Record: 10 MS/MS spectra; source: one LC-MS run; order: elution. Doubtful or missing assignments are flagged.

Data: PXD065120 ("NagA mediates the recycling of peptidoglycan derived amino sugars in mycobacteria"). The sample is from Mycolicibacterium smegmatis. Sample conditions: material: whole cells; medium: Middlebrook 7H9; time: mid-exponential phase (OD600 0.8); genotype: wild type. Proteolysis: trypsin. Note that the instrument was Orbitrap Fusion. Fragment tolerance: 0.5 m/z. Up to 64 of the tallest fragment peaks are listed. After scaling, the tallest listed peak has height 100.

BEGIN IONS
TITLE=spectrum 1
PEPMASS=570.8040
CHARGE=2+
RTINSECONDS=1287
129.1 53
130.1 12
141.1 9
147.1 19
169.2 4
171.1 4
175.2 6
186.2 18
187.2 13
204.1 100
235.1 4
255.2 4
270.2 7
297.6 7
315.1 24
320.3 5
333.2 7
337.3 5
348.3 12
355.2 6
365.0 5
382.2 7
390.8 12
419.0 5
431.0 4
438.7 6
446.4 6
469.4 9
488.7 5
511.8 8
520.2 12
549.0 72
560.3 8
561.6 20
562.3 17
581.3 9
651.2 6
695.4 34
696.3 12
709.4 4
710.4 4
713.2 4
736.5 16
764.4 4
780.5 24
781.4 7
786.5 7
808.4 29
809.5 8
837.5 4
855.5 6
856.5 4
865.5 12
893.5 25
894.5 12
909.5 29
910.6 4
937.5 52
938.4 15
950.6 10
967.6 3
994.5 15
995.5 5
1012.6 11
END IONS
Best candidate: TPRPENLEGK (confidence 0.99)
Assignments: 147.1 -> y1 +K, 204.1 -> y2 +G, 333.2 -> y3 +E, 446.4 -> y4 +L, 560.3 -> y5 +N, 786.5 -> y7 +PE, 520.2 -> y9^2 +PR, 355.2 -> b3 +TPR, 581.3 -> b5 +PE, 695.4 -> b6 +N, 348.3 -> b6^2, 808.4 -> b7 +L, 937.5 -> b8 +E, 469.4 -> b8^2, 994.5 -> b9 +G, 129.1 -> y1-H2O, 186.2 -> y2-H2O, 315.1 -> y3-H2O, 337.3 -> b3-H2O, 171.1 -> a2, 780.5 -> a7, 909.5 -> a8, 561.6 -> prec-H2O^2, 696.3 -> b6 iso1, 809.5 -> b7 iso1, 938.4 -> b8 iso1, 995.5 -> b9 iso1

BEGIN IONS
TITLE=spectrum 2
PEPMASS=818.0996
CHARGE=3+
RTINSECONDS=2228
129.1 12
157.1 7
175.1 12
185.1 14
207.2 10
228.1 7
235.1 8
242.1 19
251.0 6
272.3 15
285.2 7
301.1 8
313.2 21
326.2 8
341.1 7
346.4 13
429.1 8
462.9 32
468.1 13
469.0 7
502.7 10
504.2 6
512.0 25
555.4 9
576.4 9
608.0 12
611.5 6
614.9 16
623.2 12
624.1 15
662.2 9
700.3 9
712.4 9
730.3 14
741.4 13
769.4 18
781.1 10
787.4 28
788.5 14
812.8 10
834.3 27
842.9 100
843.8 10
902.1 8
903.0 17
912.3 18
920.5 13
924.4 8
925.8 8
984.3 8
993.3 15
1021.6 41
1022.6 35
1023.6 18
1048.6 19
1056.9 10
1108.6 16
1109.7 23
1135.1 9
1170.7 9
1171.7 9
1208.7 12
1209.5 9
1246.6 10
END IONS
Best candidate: LAGVQYHPEVLHSPHGQQVLSR (confidence 0.99)
Assignments: 175.1 -> y1 +R, 730.3 -> y6, 787.4 -> y7 +G, 924.4 -> y8 +H, 462.9 -> y8^2, 1021.6 -> y9 +P, 1108.6 -> y10 +S, 623.2 -> y11^2 +H, 842.9 -> y15^2, 608.0 -> y16^3 +H, 662.2 -> y17^3 +Y, 1056.9 -> y18^2 +Q, 185.1 -> b2 +LA, 242.1 -> b3 +G, 341.1 -> b4 +V, 769.4 -> b7 +QYH, 925.8 -> b17^2, 712.4 -> y6-H2O, 902.1 -> y16-H2O^2, 313.2 -> a4, 741.4 -> a7, 788.5 -> y7 iso1

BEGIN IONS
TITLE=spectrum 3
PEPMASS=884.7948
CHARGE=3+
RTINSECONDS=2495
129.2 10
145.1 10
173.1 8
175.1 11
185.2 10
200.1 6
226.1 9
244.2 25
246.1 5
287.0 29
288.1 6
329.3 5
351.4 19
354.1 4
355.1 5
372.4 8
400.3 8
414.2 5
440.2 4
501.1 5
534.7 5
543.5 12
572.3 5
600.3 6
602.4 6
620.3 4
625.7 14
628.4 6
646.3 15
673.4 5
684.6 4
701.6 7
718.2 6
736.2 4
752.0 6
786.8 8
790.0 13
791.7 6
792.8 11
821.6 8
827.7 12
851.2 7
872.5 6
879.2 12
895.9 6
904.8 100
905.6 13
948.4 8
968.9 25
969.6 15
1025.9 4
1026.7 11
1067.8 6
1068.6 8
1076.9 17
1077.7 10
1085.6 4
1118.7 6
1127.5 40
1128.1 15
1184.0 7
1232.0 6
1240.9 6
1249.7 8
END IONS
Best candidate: TANITTDKPQGAGAAGLPTADELRQR (confidence 0.99)
Assignments: 175.1 -> y1 +R, 572.3 -> y4 +LRQ, 351.4 -> y5^2 +E, 1085.6 -> y9, 543.5 -> y9^2, 904.8 -> y18^2, 968.9 -> y19^2 +K, 646.3 -> y19^3, 1025.9 -> y20^2 +D, 1076.9 -> y21^2 +T, 1240.9 -> y24^2 +NIT, 827.7 -> y24^3, 851.2 -> y25^3 +A, 173.1 -> b2 +TA, 287.0 -> b3 +N, 400.3 -> b4 +I, 501.1 -> b5 +T, 602.4 -> b6 +T, 145.1 -> a2, 1127.5 -> b11 or y22^2

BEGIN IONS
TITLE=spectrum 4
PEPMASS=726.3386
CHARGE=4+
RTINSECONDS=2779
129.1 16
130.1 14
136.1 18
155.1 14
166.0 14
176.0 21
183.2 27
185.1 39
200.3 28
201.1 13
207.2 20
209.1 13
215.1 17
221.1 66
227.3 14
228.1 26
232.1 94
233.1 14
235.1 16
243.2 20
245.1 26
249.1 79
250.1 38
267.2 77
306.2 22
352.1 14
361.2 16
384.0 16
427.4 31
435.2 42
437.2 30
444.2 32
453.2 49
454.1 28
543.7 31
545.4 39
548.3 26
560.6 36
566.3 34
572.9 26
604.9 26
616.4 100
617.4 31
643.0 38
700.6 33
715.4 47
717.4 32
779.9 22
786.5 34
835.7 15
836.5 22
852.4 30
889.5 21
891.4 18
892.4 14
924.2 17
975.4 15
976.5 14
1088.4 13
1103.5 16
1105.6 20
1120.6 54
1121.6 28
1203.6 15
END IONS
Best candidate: EHWLPAHFTGDSSAVM[+15.9949]PGNHVATPDGR (confidence 0.90)
Assignments: 232.1 -> y2 +GR, 444.2 -> y4 +PD, 545.4 -> y5 +T, 616.4 -> y6 +A, 715.4 -> y7 +V, 852.4 -> y8 +H, 779.9 -> y23^3, 267.2 -> b2 +EH, 453.2 -> b3 +W, 227.3 -> b3^2, 566.3 -> b4 +L, 215.1 -> y2-NH3, 1103.5 -> y11-NH3, 249.1 -> b2-H2O, 435.2 -> b3-H2O, 548.3 -> b4-H2O, 560.6 -> b9^2 or y11^2, 1120.6 -> y11 or y22^2, 617.4 -> y6 iso1

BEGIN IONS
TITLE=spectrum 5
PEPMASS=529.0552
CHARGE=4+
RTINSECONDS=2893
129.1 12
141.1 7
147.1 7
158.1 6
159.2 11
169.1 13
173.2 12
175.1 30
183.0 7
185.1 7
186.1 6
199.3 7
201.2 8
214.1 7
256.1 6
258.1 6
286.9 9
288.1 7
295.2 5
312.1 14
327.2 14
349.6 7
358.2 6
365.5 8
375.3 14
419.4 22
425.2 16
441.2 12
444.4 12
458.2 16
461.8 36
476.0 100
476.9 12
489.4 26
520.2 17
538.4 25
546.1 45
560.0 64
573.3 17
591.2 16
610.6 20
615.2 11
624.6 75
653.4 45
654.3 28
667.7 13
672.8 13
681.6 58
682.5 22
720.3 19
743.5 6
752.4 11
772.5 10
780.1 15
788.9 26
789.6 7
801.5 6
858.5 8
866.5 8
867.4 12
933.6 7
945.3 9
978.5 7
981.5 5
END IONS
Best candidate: VRRPGGLTLPAENVDLLHR (confidence 0.99)
Assignments: 175.1 -> y1 +R, 312.1 -> y2 +H, 425.2 -> y3 +L, 538.4 -> y4 +L, 653.4 -> y5 +D, 327.2 -> y5^2, 752.4 -> y6 +V, 866.5 -> y7 +N, 256.1 -> b2 +VR, 129.1 -> b2^2, 419.4 -> b8^2, 476.0 -> b9^2 +L, 560.0 -> b11^2 +PA, 624.6 -> b12^2 +E, 681.6 -> b13^2 +N, 158.1 -> y1-NH3, 295.2 -> y2-NH3, 978.5 -> y8-NH3, 573.3 -> y10-H2O^2, 933.6 -> b9-NH3

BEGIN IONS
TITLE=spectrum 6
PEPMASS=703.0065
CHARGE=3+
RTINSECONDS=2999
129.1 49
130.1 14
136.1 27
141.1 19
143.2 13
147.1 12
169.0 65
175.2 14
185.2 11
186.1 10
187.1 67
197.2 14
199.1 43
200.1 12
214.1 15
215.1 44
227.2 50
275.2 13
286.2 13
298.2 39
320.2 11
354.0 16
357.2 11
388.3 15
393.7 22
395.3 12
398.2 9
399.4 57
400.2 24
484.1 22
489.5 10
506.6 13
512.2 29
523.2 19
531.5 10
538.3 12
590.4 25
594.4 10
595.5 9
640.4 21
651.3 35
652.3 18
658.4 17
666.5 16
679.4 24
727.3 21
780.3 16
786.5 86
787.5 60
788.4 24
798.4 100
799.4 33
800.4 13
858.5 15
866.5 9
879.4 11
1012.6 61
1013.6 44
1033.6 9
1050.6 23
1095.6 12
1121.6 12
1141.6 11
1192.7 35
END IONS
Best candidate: ADDSTLVLTDDYASTRHAR (confidence 0.50) / KAPYFDGM[+15.9949]PAEPEPVSDIK (confidence 0.20) / other (confidence 0.30)
More than one sequence is compatible with the scan.
Assignments (top candidate): 175.2 -> y1 +R, 640.4 -> y5, 727.3 -> y6 +S, 798.4 -> y7 +A, 187.1 -> b2 +AD, 169.0 -> b2-H2O, 136.1 -> imm(Y), 799.4 -> y7 iso1

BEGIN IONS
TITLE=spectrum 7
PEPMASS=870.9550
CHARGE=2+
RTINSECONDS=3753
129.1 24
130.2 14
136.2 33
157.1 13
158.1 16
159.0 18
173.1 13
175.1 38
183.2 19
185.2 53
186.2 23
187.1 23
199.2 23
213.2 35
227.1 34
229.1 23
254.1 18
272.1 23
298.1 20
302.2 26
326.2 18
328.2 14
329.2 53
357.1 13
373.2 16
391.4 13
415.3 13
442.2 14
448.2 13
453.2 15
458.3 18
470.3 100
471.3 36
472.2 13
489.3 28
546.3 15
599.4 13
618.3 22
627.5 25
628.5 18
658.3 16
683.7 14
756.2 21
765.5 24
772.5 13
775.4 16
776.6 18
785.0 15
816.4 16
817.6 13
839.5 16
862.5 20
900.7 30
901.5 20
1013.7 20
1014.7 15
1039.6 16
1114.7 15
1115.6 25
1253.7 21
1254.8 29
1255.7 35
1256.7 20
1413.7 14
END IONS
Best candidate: TARPLNELVEEGWAR (confidence 0.99)
Assignments: 175.1 -> y1 +R, 489.3 -> y4 +GWA, 618.3 -> y5 +E, 658.3 -> y11^2, 785.0 -> y13^2 +RP, 173.1 -> b2 +TA, 329.2 -> b3 +R, 157.1 -> y1-H2O, 158.1 -> y1-NH3, 229.1 -> y2-NH3, 765.5 -> b7-NH3, 159.0 -> imm(W)

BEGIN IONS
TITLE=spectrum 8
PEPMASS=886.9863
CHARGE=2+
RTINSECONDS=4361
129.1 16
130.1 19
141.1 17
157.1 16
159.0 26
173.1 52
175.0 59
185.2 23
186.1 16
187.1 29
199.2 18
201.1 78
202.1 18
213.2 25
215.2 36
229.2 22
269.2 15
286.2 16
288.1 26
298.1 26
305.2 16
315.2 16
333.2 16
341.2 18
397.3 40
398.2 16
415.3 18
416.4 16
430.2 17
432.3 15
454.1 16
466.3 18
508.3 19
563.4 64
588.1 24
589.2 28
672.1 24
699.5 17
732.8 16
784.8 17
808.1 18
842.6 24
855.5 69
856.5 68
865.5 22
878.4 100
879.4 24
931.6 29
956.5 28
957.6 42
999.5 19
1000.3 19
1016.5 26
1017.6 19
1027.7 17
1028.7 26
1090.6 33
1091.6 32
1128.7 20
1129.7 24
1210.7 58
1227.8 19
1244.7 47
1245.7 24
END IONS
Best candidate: RTGEVLSVPVGDAFLGR (confidence 0.90)
Assignments: 175.0 -> y1 +R, 563.4 -> y5, 931.6 -> y9, 466.3 -> y9^2, 315.2 -> b3 +RTG, 842.6 -> b8, 1210.7 -> b12, 157.1 -> y1-H2O, 215.2 -> y2-NH3, 298.1 -> b3-NH3, 129.1 -> a1, 878.4 -> prec-H2O^2

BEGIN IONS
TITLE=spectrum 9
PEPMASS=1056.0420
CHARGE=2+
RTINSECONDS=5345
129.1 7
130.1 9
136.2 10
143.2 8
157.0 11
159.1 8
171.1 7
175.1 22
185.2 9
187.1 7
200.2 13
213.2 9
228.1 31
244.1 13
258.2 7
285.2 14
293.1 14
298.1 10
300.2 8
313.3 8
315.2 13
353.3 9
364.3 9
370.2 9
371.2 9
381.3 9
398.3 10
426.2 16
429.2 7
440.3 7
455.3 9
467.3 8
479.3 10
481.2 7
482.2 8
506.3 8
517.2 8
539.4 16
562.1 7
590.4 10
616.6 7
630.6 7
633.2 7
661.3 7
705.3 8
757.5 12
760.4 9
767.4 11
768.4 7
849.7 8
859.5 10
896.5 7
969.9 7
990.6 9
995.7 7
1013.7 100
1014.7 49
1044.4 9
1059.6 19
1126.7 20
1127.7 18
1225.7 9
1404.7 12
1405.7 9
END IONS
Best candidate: INLGLSPDEIYELDLHNR (confidence 0.99)
Assignments: 175.1 -> y1 +R, 426.2 -> y3 +HN, 539.4 -> y4 +L, 767.4 -> y6 +LD, 896.5 -> y7 +E, 1059.6 -> y8 +Y, 757.5 -> y12^2, 228.1 -> b2 +IN, 398.3 -> b4 +LG, 990.6 -> y17-H2O^2, 381.3 -> b4-NH3, 200.2 -> a2, 313.3 -> a3, 370.2 -> a4, 136.2 -> imm(Y), 768.4 -> y6 iso1

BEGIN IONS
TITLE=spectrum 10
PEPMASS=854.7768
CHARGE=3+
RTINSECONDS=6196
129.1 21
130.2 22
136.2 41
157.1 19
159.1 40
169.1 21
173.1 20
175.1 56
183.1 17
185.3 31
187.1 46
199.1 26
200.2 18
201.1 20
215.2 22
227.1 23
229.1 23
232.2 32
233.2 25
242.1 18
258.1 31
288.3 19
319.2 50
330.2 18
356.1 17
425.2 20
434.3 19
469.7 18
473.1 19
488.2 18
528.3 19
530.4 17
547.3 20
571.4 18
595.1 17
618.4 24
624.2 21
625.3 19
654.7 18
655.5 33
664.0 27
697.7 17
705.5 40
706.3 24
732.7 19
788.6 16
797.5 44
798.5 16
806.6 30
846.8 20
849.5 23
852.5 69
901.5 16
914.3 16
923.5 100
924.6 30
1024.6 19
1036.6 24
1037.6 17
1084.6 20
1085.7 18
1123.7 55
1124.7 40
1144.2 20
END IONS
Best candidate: IDADRLIGTEGQGLSIAFSALDSGR (confidence 0.99)
Assignments: 175.1 -> y1 +R, 232.2 -> y2 +G, 319.2 -> y3 +S, 434.3 -> y4 +D, 547.3 -> y5 +L, 618.4 -> y6 +A, 705.5 -> y7 +S, 852.5 -> y8 +F, 923.5 -> y9 +A, 1036.6 -> y10 +I, 1123.7 -> y11 +S, 229.1 -> b2 +ID, 797.5 -> b7, 1084.6 -> b10 +GTE, 664.0 -> b13^2 +GQG, 157.1 -> y1-H2O, 215.2 -> y2-NH3, 201.1 -> a2, 571.4 -> b5 or b11^2, 706.3 -> y7 iso1, 798.5 -> b7 iso1, 924.6 -> y9 iso1, 1037.6 -> y10 iso1, 1124.7 -> y11 iso1